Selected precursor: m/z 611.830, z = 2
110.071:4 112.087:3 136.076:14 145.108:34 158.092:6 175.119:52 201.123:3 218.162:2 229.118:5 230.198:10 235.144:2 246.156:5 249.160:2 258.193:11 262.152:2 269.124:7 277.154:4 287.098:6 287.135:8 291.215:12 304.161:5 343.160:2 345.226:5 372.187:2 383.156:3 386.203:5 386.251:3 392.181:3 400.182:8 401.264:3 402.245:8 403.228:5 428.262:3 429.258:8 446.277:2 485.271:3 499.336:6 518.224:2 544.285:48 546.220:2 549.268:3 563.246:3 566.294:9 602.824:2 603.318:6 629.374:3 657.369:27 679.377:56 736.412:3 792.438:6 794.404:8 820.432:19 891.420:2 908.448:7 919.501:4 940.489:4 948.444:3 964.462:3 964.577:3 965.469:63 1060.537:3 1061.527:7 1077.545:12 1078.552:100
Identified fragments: y1 +R = 175.119 | y2 +E = 304.161 | y3 +V = 403.228 | y4 +Y = 566.294 | y5 +L = 679.377 | y6 +D = 794.404 | y7 +N = 908.448 | y8 +G = 965.469 | b1 +(itraq4)-L = 258.193 | b3 +GN = 429.258 | b4 +D = 544.285 | b5 +L = 657.369 | b6 +Y = 820.432 | b7 +V = 919.501 | y1-NH3 = 158.092 | y2-NH3 = 287.135 | y3-NH3 = 386.203 | y4-NH3 = 549.268 | y7-NH3 = 891.420 | y8-NH3 = 948.444 | a1 = 230.198 | a3 = 401.264 | a5 = 629.374 | a6 = 792.438 | precursor-H2O 2+ = 602.824 | precursor-NH3 2+ = 603.318 | int. DL-CO = 201.123 | int. DL = 229.118 | int. LY-CO = 249.160 | int. LY = 277.154 | int. GND = 287.098 | int. NDL = 343.160 | int. DLY = 392.181 | int. GNDL = 400.182 | immonium R-NH3 = 112.087 | immonium Y = 136.076 | tag ion = 145.108
Top candidate: (itraq4)-LGNDLYVER
Confidence in the match: very strong
Modifications: an iTRAQ 4-plex tag on the N-terminus; Monoisotopic mass: 1221.6475 Da; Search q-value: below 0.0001; Protein: Dynein axonemal intermediate chain 4 (Dnai4, E9PYY5); Residues whose order the peaks leave open: none

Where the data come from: Species of origin: Mus musculus. Peptides were generated by digestion with trypsin. Which instrument? Q Exactive.